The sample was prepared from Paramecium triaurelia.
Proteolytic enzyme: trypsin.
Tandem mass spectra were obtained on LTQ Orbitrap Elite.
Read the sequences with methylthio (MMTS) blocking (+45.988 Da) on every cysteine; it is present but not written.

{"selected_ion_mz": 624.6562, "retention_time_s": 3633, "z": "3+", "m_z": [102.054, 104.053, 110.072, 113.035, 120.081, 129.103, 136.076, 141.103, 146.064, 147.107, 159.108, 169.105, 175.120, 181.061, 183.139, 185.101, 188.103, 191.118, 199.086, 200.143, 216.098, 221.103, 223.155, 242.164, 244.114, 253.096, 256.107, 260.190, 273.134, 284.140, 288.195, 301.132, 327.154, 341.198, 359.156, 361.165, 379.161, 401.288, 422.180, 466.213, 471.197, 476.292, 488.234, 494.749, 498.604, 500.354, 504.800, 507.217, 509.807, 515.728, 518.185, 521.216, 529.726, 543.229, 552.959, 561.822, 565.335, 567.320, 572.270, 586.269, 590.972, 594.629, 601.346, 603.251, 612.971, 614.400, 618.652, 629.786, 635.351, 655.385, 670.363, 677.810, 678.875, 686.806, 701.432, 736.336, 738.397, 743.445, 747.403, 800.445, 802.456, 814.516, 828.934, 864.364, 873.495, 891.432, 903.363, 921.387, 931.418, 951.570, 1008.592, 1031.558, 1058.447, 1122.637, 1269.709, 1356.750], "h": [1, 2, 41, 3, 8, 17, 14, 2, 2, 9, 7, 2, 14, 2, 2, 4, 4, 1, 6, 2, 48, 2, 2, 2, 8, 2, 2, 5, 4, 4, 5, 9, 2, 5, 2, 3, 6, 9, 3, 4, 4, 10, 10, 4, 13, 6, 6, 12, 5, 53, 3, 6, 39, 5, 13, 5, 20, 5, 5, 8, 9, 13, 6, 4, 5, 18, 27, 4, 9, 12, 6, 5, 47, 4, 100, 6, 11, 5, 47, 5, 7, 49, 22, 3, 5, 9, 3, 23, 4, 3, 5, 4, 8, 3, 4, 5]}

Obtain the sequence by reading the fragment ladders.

A neutral mass of 1870.947 Da follows from the precursor at m/z 624.6562 with charge 3+.

y series from the C-terminal end, starting value H2O + H+ (19.018):
y1 175.120: +156.102 = R
y3 401.288: +226.168 = possibly L/I + L/I
y4 500.354: +99.066 = V
y5 614.400: +114.046 = N
y6 701.432: +87.032 = S
y7 814.516: +113.084 = L/I
y8 951.570: +137.054 = H
y9 1008.592: +57.022 = G
y10 1122.637: +114.045 = N
y11 1269.709: +147.072 = F
y12 1356.750: +87.041 = S
Final y -> MH+: 515.20 = a gap, left open

b ladder (N-terminus first), start = proton (1.007):
b2 216.098: +215.091 = a gap that could be N + T, or Q + S
b3 379.161: +163.063 = Y
b5 603.251: +224.090 = a gap that could be H + S
b7 864.364: +261.113 = a gap that could be F + N
b8 921.387: +57.023 = G
b9 1058.447: +137.060 = H

From b 379.161, y 1356.750 and the neutral mass: 137.05 = H

Reading, N- to C-terminus: (215.091 Da)YHSFNGHLSNV(226.168 Da)R (unresolved stretches are given as masses). Read L as L or I.

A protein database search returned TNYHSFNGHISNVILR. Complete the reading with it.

215.091 Da is TN, whose residues add up to 215.091.
226.168 Da is IL, whose residues add up to 226.168.
Calculated mass 1870.944 Da; observed 1870.947 Da.

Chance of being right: 0.99
Assigned peaks: 175.120 [y1], 401.288 [y3], 500.354 [y4], 614.400 [y5], 701.432 [y6], 814.516 [y7], 951.570 [y8], 476.292 [y8^2], 1008.592 [y9], 504.800 [y9^2], 1122.637 [y10], 561.822 [y10^2], 1269.709 [y11], 635.351 [y11^2], 1356.750 [y12], 678.875 [y12^2], 747.403 [y13^2], 498.604 [y13^3], 828.934 [y14^2], 552.959 [y14^3], 590.972 [y15^3], 216.098 [b2], 379.161 [b3], 603.251 [b5], 864.364 [b7], 921.387 [b8], 1058.447 [b9], 529.726 [b9^2], 586.269 [b10^2], 629.786 [b11^2], 686.806 [b12^2], 736.336 [b13^2], 670.363 [y12-NH3^2], 738.397 [y13-H2O^2], 521.216 [b9-NH3^2], 188.103 [a2], 618.652 [prec-H2O^3], 273.134 [int YH-CO], 301.132 [int YH], 110.072 [imm(H)], 120.081 [imm(F)], 136.076 [imm(Y)]